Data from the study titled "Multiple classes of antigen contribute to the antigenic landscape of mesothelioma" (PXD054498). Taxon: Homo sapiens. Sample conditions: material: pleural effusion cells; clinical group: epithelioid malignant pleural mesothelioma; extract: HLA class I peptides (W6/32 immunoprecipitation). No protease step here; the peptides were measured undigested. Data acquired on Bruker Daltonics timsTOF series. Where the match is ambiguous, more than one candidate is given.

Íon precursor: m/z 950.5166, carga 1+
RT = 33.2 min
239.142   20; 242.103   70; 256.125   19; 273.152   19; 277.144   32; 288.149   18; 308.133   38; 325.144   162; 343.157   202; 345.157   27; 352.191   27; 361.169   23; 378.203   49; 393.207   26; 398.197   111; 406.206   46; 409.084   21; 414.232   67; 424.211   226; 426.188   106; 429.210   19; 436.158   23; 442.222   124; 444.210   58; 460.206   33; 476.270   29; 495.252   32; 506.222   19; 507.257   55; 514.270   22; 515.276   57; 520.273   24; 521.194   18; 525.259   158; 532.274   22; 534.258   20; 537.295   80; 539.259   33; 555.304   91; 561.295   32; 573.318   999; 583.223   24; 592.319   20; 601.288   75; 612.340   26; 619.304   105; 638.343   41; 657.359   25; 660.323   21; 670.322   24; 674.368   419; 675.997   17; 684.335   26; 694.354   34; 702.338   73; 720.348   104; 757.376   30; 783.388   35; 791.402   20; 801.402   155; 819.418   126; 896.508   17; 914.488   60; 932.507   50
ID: IYTPGSTVL
Confidence in the match: 99%
PTMs: none
Molecular formula: C44H71N9O14
Monoisotopic mass: 949.5120 Da
Explained intensity: 56%
Order not shown by the fragments: I1-Y2
Labelled peaks: 256.125 (TPG internal), 288.149 (STV internal), 343.157 (TPGS internal), 378.203 (b3), 442.222 (PGSTV internal), 476.270 (y5), 514.270 (b5-H2O), 532.274 (b5), 555.304 (y6-H2O), 573.318 (y6), 601.288 (b6-H2O), 619.304 (b6), 674.368 (y7), 702.338 (b7-H2O), 720.348 (b7), 801.402 (b8-H2O), 819.418 (b8), 932.507 (prec-H2O)